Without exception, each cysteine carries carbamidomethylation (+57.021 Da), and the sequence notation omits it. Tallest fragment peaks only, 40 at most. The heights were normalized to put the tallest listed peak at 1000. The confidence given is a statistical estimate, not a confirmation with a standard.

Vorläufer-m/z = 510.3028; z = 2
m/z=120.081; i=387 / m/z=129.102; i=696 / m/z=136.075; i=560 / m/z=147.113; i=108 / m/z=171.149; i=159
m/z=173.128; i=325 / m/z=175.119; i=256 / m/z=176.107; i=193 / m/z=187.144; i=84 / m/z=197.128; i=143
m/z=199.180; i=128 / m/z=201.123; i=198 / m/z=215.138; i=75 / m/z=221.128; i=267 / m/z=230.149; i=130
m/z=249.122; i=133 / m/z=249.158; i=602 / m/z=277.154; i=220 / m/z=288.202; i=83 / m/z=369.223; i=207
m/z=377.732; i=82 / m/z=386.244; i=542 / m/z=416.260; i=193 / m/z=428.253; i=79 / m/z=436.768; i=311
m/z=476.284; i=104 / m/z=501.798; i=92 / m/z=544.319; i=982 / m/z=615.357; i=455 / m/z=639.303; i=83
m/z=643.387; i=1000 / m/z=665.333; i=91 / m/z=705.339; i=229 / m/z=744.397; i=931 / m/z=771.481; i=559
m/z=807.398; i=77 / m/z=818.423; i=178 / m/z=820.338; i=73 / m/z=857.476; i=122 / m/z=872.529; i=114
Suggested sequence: FTKVQQIR
Confidence: 0.99
Formula: C46H78N14O12
Mass error: -1.3 ppm
Share of listed intensity explained: 46%
Bond coverage: 7 of 7
Protein match: 5'-nucleotidase (NT5E, P21589)
Position in protein: 65-72
Species: Homo sapiens
Observed mass: 1018.591 Da
Matched peaks: 120.081 (Imm-F), 175.119 (y1), 221.128 (a2), 230.149 (int. TK), 249.122 (b2), 288.202 (y2), 377.732 (y6-NH3^2), 386.244 (y6^2), 416.260 (y3), 428.253 (y7-NH3^2), 436.768 (y7^2), 476.284 (b4), 544.319 (y4), 643.387 (y5), 771.481 (y6), 872.529 (y7)

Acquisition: Species of origin: Homo sapiens. Fragmentation technique: HCD.